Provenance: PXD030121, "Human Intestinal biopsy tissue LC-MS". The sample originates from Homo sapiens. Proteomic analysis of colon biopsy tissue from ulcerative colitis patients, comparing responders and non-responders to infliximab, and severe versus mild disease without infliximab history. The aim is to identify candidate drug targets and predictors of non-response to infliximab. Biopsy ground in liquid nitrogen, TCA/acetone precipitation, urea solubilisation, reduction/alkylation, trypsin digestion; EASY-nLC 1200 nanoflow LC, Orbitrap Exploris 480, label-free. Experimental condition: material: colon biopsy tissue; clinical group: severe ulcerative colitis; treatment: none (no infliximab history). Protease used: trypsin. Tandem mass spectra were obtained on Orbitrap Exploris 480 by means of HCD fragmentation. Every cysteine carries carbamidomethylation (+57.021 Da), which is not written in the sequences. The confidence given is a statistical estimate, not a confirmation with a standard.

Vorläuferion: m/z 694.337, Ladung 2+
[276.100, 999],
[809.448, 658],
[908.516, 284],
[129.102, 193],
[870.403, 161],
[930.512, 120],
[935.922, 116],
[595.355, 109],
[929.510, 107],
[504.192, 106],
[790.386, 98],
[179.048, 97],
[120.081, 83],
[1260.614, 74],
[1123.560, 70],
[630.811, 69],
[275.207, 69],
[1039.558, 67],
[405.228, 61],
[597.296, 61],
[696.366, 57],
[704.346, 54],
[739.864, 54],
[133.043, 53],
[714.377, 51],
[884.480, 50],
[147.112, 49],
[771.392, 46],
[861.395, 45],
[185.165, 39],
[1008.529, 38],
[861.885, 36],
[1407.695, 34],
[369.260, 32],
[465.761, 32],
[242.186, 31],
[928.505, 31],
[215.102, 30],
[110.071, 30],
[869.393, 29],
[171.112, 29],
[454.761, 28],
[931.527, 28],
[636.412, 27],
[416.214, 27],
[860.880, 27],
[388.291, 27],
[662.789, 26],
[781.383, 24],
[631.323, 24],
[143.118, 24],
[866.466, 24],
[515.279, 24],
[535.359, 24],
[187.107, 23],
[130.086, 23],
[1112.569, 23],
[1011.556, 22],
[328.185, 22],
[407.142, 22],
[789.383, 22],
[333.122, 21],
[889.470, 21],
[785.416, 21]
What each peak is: 179.048 = y1 | 276.100 = y2 | 407.142 = y3 | 504.192 = y4 | 171.112 = b2 | 416.214 = b5 | 515.279 = b6 | 714.377 = b8 | 771.392 = b9 | 884.480 = b10 | 1112.569 = b12 | 696.366 = b8-H2O | 866.466 = b10-H2O | 143.118 = a2 | 133.043 = imm(C(cam))
Plausible peptides:
1. AVSTGVQAGIPMPC (high, 99%)
Mods: only the fixed ones | Elemental formula: C58H98N16O19S2 | Monoisotopic mass: 1386.6636 Da | Bond coverage: 9 of 13 | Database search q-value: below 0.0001 | Species: Homo sapiens | Neutral mass: 1386.659 Da | Peptide ends: one end was not made by the enzyme